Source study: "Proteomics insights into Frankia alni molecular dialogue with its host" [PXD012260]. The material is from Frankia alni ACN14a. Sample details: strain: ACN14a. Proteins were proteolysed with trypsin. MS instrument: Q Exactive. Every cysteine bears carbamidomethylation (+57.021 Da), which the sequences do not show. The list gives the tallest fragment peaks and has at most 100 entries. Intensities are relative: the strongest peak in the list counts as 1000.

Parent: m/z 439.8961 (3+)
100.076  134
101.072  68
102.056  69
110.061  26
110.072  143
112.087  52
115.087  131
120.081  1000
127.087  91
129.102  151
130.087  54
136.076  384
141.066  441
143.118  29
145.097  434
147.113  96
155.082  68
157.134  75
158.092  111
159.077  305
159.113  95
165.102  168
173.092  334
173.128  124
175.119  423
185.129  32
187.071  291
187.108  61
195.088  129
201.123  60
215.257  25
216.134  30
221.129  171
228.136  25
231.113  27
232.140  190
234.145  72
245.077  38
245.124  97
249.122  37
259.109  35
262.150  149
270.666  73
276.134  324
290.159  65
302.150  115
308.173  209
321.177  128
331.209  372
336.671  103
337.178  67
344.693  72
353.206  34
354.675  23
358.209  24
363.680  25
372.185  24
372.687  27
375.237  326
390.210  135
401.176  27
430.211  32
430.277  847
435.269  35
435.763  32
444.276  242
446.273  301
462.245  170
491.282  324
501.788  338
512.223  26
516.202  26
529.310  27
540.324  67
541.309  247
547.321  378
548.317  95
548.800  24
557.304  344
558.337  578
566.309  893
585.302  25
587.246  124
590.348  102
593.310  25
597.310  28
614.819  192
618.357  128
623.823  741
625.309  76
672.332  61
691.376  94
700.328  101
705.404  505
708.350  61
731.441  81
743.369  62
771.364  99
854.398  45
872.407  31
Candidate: ADEDRLATALSR (99%)
Modifications: none
Molecular formula: C53H92N18O21
Calculated monoisotopic mass: 1316.6684 Da
Precursor mass error: -1.5 ppm
Neutral mass: 1316.666 Da
Interpreted peaks:
102.056: imm. E
112.087: imm. R-NH3
158.092: y1-NH3
159.077: a2
175.119: y1
187.071: b2
245.124: y2-NH3
262.150: y2
358.209: y3-NH3
375.237: y3
401.176: internal EDR
435.269: y8-H2O++
435.763: y8-NH3++
444.276: y8++
446.273: y4
501.788: y9++
516.202: internal DEDR
529.310: y5-H2O
547.321: y5
557.304: y10-H2O++
566.309: y10++
587.246: b5
614.819: y11-H2O++
618.357: y6
623.823: y11++
672.332: a6
700.328: b6
731.441: y7
743.369: a7
771.364: b7
854.398: b8-H2O
872.407: b8